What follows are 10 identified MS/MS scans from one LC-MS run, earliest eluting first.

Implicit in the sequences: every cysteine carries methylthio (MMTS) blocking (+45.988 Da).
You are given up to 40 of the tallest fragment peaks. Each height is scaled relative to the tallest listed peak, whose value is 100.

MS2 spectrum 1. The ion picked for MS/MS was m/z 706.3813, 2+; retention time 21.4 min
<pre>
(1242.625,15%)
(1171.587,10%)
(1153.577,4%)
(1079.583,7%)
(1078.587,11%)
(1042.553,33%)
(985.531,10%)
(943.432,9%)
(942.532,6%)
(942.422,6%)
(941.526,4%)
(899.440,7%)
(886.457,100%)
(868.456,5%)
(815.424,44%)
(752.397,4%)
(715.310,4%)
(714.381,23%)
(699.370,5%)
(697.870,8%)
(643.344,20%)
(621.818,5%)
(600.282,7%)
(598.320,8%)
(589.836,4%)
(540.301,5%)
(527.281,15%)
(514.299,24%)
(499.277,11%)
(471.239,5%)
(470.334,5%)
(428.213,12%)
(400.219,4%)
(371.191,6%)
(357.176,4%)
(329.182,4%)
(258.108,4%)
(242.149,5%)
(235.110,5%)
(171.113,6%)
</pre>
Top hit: AYVHEDVQPLIK - strong
Precursor mass error: -1.9 ppm | Taxon: Trypanosoma brucei | Residues the ladder does not order: A1-Y2, V7-Q8, P9-K12
Ions assigned: y9 (1078.587), precursor-17^2+ (697.870), y9 isotope (1079.583), b5 (600.282), b8 (942.422), y4 (470.334), b4 (471.239), b2 (235.110), y8 (941.526), b6 (715.310)

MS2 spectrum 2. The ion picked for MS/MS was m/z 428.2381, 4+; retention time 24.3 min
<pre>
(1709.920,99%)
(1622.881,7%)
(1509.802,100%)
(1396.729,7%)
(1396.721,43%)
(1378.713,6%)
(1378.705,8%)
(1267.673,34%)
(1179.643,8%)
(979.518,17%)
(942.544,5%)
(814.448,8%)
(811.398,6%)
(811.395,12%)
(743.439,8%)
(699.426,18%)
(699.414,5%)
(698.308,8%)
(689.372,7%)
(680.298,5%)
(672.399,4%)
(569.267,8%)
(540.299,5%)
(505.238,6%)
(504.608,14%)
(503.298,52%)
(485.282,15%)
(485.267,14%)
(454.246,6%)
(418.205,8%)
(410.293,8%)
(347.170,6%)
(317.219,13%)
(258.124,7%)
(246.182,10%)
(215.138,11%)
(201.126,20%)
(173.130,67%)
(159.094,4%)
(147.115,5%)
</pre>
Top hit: SLIETSHKDPVWAVK - very strong
Precursor mass error: +4.9 ppm | Taxon: Trypanosoma brucei | Residues the ladder does not order: T5-S6, P10-V11
Ions assigned: y13 (1509.802), precursor (1709.920), a2 (173.130), y4 (503.298), y12 (1396.721), y11 (1267.673), b2 (201.126), y4-18 (485.282), y3 (317.219), y2 (246.182), y7 (814.448), y14 (1622.881), internal WA (258.124), internal TSHK (454.246), y12-18 (1378.713), y9^2+ (540.299), y8 (942.544), y1 (147.115), y6 (699.414), imm(W) (159.094)

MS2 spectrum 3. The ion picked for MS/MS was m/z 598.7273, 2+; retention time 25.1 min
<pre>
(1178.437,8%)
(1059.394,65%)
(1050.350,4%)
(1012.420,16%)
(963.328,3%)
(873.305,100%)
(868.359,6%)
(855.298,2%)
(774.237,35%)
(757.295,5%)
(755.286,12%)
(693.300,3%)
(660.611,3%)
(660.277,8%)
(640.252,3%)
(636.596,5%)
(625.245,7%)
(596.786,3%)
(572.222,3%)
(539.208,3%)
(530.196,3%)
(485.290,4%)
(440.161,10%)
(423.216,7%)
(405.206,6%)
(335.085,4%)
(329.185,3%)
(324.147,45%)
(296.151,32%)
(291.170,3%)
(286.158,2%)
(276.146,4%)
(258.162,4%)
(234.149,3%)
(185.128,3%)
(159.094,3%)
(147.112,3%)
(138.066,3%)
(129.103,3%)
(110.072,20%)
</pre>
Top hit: HWVCGQCGSK - very strong
Precursor mass error: +0.4 ppm | Taxon: Trypanosoma brucei | Residues the ladder does not order: G5-Q6
Ions assigned: y8 (873.305), y9 (1059.394), b2 (324.147), y7 (774.237), a2 (296.151), imm(H) (110.072), y4 (440.161), b3 (423.216), y6 (625.245), b3-18 (405.206), b6 (757.295), internal WV-28 (258.162), b9 (1050.350), internal CGQ (335.085), y3 (291.170), b4 (572.222), y2 (234.149), y1-18 (129.103), imm(W) (159.094), b8 (963.328), y1 (147.112), y9^2+ (530.196), internal WV (286.158), y8-18 (855.298)

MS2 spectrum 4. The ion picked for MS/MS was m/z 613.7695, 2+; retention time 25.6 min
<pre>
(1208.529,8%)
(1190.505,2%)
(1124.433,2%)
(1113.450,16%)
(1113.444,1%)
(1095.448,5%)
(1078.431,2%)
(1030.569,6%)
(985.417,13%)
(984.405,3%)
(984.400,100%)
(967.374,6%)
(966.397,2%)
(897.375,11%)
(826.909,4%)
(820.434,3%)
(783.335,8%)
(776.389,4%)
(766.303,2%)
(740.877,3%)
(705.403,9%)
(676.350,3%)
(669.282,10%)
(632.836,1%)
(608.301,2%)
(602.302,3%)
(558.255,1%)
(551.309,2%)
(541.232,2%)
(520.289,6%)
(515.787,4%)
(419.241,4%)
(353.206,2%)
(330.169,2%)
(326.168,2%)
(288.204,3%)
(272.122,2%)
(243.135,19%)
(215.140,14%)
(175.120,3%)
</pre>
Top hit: IESNNCTMLR - very strong
Precursor mass error: -0.7 ppm | Taxon: Trypanosoma brucei | Residues the ladder does not order: none
Ions assigned: b2 (243.135), y9 (1113.450), a2 (215.140), y7 (897.375), y5 (669.282), y6 (783.335), y4 (520.289), y8-17 (967.374), y9-18 (1095.448), y3 (419.241), y2 (288.204), y1 (175.120), y8 (984.405), y8-18 (966.397), b3 (330.169), y6-17 (766.303), b5-17 (541.232), b5 (558.255)

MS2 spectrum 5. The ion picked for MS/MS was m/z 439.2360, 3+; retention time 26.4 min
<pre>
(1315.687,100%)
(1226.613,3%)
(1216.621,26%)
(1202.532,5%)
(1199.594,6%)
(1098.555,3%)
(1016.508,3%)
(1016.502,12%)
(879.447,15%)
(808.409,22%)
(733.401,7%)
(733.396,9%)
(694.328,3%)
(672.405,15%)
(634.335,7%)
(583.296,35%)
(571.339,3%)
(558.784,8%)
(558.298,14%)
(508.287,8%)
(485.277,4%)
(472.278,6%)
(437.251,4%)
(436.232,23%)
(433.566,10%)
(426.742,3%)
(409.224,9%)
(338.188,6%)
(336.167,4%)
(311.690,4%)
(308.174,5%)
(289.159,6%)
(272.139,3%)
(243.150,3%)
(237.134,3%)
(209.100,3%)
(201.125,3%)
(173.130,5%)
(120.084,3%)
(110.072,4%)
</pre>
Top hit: VTVHAPQFFNR - very strong
Precursor mass error: +2.2 ppm | Taxon: Trypanosoma brucei | Residues the ladder does not order: P6-Q7, N10-R11
Ions assigned: precursor (1315.687), y4 (583.296), y10 (1216.621), y3 (436.232), y6 (808.409), y7 (879.447), y9^2+ (558.298), precursor-17^3+ (433.566), internal TVHA (409.224), b5 (508.287), b7 (733.401), internal TVH (338.188), y10-17 (1199.594), y2 (289.159), a2 (173.130), internal VHA (308.174), imm(H) (110.072), b4 (437.251), y5-17 (694.328), y8 (1016.508), y9-17 (1098.555), internal HA (209.100), y2-17 (272.139), internal VH (237.134), b2 (201.125)

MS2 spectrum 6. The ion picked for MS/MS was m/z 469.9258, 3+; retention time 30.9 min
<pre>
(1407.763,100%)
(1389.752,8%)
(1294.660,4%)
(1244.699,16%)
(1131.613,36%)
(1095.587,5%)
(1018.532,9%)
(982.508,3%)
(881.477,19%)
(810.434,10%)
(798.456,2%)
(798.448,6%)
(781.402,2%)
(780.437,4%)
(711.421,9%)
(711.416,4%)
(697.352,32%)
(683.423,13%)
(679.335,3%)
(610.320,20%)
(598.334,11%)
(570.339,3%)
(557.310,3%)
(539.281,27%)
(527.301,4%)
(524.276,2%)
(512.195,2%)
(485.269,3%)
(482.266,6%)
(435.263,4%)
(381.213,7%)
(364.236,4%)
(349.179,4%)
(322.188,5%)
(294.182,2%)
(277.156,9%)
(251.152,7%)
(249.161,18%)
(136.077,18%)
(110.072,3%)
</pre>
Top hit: YLLHALSAGTSFK - very strong
Precursor mass error: -0.2 ppm | Taxon: Trypanosoma brucei | Residues the ladder does not order: F12-K13
Ions assigned: precursor (1407.763), y11 (1131.613), y7 (697.352), y5 (539.281), y6 (610.320), y9 (881.477), a2 (249.161), imm(Y) (136.077), y12 (1244.699), a6 (683.423), b5 (598.334), y8 (810.434), y10 (1018.532), b6 (711.421), b2 (277.156), internal LH (251.152), y3 (381.213), b7 (798.448), y4 (482.266), internal LHA (322.188), b4 (527.301), b7-18 (780.437), internal LLH (364.236), y7^2+ (349.179), y11-18^2+ (557.310), y7-18 (679.335), imm(H) (110.072), a5 (570.339), y2 (294.182)

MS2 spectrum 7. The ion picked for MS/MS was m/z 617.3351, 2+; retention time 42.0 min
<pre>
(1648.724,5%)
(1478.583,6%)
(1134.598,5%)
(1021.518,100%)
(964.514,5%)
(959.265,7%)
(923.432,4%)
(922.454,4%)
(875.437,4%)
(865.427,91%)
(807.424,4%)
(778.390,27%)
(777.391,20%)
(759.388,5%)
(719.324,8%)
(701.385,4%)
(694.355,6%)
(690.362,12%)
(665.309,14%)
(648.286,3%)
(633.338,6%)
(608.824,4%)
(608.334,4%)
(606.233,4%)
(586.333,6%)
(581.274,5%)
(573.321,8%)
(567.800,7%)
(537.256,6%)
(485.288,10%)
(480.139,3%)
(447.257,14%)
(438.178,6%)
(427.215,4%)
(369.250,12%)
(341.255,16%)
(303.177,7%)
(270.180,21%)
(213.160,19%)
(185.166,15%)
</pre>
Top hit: VLGVSIQVCAAK - very strong
Precursor mass error: -5.2 ppm | Taxon: Trypanosoma brucei | Residues the ladder does not order: C9-K12
Ions assigned: y10 (1021.518), y8 (865.427), y7 (778.390), b3 (270.180), b2 (213.160), a4 (341.255), a2 (185.166), y6 (665.309), b4 (369.250), y11^2+ (567.800), y4 (438.178), y5 (537.256), y11 (1134.598), y9 (964.514), precursor-17^2+ (608.824), precursor-18^2+ (608.334), y6-17 (648.286)

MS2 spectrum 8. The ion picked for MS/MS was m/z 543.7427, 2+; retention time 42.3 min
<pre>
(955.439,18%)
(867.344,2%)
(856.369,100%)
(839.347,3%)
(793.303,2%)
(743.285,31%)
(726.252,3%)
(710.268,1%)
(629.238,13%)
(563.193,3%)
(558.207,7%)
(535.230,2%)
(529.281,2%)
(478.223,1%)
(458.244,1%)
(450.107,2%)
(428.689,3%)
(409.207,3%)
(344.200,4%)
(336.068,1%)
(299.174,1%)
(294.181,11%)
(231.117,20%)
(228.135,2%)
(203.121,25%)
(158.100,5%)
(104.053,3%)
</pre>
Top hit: MVLNACDFK - very strong
Precursor mass error: +0.0 ppm | Taxon: Trypanosoma brucei | Residues the ladder does not order: F8-K9
Ions assigned: y7 (856.369), y6 (743.285), a2 (203.121), b2 (231.117), y8 (955.439), y5 (629.238), y2 (294.181), y4 (558.207), b3 (344.200), imm(M) (104.053), y3 (409.207), y7^2+ (428.689), y6-17 (726.252), y7-17 (839.347), b7 (793.303), internal LN (228.135), internal NACD (450.107), b5 (529.281), precursor-17^2+ (535.230), internal ACD (336.068), internal LNA (299.174), b4 (458.244), y8^2+ (478.223)

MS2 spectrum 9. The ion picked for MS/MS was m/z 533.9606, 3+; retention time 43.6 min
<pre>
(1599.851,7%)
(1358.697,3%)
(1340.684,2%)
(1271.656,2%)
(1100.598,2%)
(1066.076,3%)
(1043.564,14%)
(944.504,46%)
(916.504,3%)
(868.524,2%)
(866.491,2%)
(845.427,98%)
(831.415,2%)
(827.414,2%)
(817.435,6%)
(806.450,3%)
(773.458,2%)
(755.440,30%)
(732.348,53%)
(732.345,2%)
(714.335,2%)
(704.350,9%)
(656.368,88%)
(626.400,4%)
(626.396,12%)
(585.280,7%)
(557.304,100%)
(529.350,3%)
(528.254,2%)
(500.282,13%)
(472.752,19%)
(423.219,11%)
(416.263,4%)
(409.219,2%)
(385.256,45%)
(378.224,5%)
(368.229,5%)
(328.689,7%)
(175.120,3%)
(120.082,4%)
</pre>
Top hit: LHGGYGFLVVGDPLR - very strong
Precursor mass error: +1.9 ppm | Taxon: Trypanosoma brucei | Residues the ladder does not order: L1-Y5, P13-L14
Ions assigned: y5 (557.304), b8 (845.427), y6 (656.368), b9 (944.504), y3 (385.256), y7 (755.440), b9^2+ (472.752), b10 (1043.564), y4 (500.282), b8^2+ (423.219), a7 (704.350), y6^2+ (328.689), precursor (1599.851), b6 (585.280), a8 (817.435), y7^2+ (378.224), y3-17 (368.229), imm(F) (120.082), a9 (916.504), y1 (175.120), b7 (732.345), b7-18 (714.335), b11 (1100.598), b5 (528.254), y8 (868.524), b8-18 (827.414)

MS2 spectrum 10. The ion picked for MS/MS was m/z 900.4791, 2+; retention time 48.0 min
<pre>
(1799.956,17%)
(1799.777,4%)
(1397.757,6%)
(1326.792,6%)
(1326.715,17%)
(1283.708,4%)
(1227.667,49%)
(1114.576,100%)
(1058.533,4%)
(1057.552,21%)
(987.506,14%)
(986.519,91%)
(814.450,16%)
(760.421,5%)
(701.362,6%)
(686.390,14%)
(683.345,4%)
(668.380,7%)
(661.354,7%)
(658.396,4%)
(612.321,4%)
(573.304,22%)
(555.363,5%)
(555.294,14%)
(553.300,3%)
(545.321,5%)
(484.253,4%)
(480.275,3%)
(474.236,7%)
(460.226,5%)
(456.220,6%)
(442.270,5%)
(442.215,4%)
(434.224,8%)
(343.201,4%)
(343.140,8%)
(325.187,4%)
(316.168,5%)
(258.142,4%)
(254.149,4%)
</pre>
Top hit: MALSAVLGAPEVNLSEAK - very strong
Precursor mass error: -3.5 ppm | Taxon: Trypanosoma brucei | Residues the ladder does not order: M1-L3, P10-E11, N13-L14, S15-K18
Ions assigned: y11 (1114.576), y9 (986.519), y12 (1227.667), b6 (573.304), y10 (1057.552), precursor (1799.956), y13 (1326.715), b9 (814.450), b6-18 (555.294), y9 isotope (987.506), b7 (686.390), y4 (434.224), y6 (661.354), b7-18 (668.380), b5 (474.236), y14 (1397.757), b5-18 (456.220), b3 (316.168), y7 (760.421), a7 (658.396), internal SAV (258.142), internal ALSA (343.201), internal PEVNL (553.300)

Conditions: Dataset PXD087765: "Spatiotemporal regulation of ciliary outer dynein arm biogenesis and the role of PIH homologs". Material from Trypanosoma brucei was analysed. The study examines how PIH proteins, acting as cytoplasmic assembly factors, contribute to outer dynein arm assembly in Trypanosoma brucei. Proximity labelling (BioID) of four PIH proteins was performed, and cytosolic outer dynein arm complexes were pulled down via YFP-tagged intermediate chain IC1 from wild-type and PIH1D1 RNAi-depleted cells (72 h induction) to identify interactors. Recorded for this sample: genotype: PIH1D1 RNAi knockdown. Enzyme used for proteolysis: trypsin. The instrument in this experiment was TripleTOF 5600.